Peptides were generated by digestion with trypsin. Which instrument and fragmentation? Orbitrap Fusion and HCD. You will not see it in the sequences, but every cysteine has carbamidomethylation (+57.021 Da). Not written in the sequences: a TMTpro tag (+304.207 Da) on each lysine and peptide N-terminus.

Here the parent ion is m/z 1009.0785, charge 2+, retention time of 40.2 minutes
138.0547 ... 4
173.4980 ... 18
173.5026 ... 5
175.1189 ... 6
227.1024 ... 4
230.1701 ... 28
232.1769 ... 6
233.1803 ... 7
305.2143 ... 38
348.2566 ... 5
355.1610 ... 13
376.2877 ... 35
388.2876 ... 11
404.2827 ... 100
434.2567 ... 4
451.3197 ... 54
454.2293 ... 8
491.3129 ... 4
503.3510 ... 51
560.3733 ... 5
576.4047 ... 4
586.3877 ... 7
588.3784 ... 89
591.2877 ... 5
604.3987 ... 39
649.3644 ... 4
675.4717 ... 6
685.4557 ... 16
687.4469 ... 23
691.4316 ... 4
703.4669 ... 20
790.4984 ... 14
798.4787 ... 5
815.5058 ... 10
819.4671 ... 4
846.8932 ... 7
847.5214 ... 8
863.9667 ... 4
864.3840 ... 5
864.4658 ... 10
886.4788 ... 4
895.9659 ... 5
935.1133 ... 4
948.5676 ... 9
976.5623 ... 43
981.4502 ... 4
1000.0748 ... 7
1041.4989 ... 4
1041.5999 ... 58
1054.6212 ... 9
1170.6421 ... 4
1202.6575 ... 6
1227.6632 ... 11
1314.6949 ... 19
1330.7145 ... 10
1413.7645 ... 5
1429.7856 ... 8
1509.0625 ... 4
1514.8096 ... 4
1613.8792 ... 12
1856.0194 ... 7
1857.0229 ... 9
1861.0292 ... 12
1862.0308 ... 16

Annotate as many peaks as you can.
[(451.3197, "y1"), (588.3784, "y2"), (687.4469, "y3"), (815.5058, "y4"), (1041.5999, "y6"), (1170.6421, "y7"), (1227.6632, "y8"), (1314.6949, "y9"), (1413.7645, "y10"), (1514.8096, "y11"), (1613.8792, "y12"), (404.2827, "b1"), (503.3510, "b2"), (604.3987, "b3"), (703.4669, "b4"), (790.4984, "b5"), (847.5214, "b6"), (976.5623, "b7"), (1202.6575, "b9"), (1330.7145, "b10"), (1429.7856, "b11"), (798.4787, "y4-NH3"), (586.3877, "b3-H2O"), (685.4557, "b4-H2O"), (376.2877, "a1"), (576.4047, "a3"), (675.4717, "a4"), (948.5676, "a7"), (1000.0748, "parent-H2O++"), (227.1024, "EP internal"), (355.1610, "PEQ internal"), (454.2293, "PEQV internal"), (591.2877, "PEQVH internal"), (305.2143, "intact tag")]

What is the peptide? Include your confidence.
1) VVTVSGEPEQVHK: high, 99%

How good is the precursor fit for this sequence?
Theory gives m/z 1009.0823; the error is then -3.8 ppm.